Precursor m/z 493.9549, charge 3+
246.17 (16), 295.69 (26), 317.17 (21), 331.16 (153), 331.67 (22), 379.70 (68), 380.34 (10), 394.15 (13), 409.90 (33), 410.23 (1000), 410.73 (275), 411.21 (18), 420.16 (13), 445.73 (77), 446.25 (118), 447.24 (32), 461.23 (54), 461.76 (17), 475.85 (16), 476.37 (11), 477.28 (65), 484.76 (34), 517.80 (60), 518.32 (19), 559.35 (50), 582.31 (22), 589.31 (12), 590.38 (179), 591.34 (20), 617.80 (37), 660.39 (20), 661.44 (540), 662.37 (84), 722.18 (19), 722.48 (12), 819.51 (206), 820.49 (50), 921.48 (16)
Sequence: (+304.21)-TALAPYLEAAR (high, 99%)
Formula: C61[13C]7H111N15[15N]2O19
Calculated mass: 1478.8418 Da
Matched intensity: 83%
Backbone bonds with an ion: 8 of 10
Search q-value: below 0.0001
Protein's organism: Streptomyces formicae
Measured neutral mass: 1478.843 Da
Stretches of unproven order: T1-A2, A10-R11
Peak assignments:
mz,ion
295.69,b3++
317.17,y3
331.16,b4++
379.70,b5++
410.23,y7++
445.73,y8++
446.25,y4
447.24,y4 isotope
461.23,b6++
477.28,b2
517.80,b7++
559.35,y5
582.31,b8++
590.38,b3
591.34,b3 isotope
617.80,b9++
661.44,b4
662.37,b4 isotope
819.51,y7
820.49,y7 isotope

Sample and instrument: Species: Streptomyces formicae. Conditions of this sample: material: whole-cell biomass; medium: SFM agar; time: 5 days growth. The protease used was trypsin. For these measurements the instrument was Orbitrap Eclipse and fragmentation was done by CID. Fragment m/z values are accurate only to about 0.5.